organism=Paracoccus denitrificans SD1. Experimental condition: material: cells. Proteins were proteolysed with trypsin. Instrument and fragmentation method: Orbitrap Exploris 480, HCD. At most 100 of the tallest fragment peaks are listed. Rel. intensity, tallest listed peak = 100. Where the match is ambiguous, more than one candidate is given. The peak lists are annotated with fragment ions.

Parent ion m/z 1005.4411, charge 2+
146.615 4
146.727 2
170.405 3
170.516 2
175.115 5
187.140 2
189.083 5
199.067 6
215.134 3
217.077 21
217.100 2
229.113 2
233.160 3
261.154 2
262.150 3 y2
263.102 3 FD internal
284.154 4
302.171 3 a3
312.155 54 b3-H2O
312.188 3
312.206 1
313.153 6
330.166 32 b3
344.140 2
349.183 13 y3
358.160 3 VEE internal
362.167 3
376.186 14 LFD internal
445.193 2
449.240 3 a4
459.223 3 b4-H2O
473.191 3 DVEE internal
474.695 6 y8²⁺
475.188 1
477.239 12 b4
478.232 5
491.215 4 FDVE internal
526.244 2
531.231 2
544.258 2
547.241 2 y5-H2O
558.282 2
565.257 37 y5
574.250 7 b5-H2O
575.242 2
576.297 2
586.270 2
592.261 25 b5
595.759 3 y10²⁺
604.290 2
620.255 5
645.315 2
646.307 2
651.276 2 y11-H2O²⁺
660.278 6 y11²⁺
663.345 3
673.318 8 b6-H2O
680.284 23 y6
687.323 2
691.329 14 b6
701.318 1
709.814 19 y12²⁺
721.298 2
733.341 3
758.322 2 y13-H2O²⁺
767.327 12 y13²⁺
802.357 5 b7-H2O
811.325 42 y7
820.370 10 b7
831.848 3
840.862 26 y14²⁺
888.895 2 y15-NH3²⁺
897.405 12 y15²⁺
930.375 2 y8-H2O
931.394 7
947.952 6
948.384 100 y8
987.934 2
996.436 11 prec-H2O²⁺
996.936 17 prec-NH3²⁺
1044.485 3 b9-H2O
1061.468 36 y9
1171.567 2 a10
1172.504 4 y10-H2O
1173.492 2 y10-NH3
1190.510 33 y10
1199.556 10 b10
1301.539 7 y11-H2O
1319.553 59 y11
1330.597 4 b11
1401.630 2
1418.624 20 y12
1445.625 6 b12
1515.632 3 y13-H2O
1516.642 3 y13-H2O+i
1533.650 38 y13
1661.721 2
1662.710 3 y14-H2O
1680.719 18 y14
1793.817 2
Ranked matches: {"DTLFDVEEIHMDSESSR": "99%"}
Mods: none
Formula: C83H128N22O34S
Monoisotopic mass: 2008.8684 Da
Bonds covered: 13 of 16
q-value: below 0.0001
Protein: Outer membrane protein assembly factor BamA (bamA, A1B971)